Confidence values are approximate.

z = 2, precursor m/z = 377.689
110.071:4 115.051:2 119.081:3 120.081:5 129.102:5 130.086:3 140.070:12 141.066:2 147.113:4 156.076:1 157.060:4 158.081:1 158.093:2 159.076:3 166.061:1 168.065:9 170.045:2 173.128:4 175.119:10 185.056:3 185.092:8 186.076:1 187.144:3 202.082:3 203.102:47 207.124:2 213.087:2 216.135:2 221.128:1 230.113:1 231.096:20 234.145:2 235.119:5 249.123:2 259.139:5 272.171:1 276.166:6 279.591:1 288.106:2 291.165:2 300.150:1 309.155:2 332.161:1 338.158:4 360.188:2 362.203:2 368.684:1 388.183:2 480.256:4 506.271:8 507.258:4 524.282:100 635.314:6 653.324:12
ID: TQ[Deamidated]FTTR - 95%
Intensity explained: 67%
Bond coverage: 4 of 5
Protein match: WD repeat-containing protein 20 (WDR20, Q8TBZ3)
Position in protein: 15-20
Species: Homo sapiens
Ion assignments: 120.081 is immonium F | 158.093 is y1-NH3 | 175.119 is y1 | 203.102 is a2 | 213.087 is b2-H2O | 221.128 is int(FT-CO) | 231.096 is b2 | 249.123 is int(FT) | 259.139 is y2-NH3 | 276.166 is y2 | 360.188 is y3-NH3 | 368.684 is prec-H2O++ | 506.271 is y4-H2O | 507.258 is y4-NH3 | 524.282 is y4 | 635.314 is y5-H2O | 653.324 is y5

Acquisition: Taxonomy: Homo sapiens. The protein sample was treated with trypsin for digestion. Fragmentation: HCD.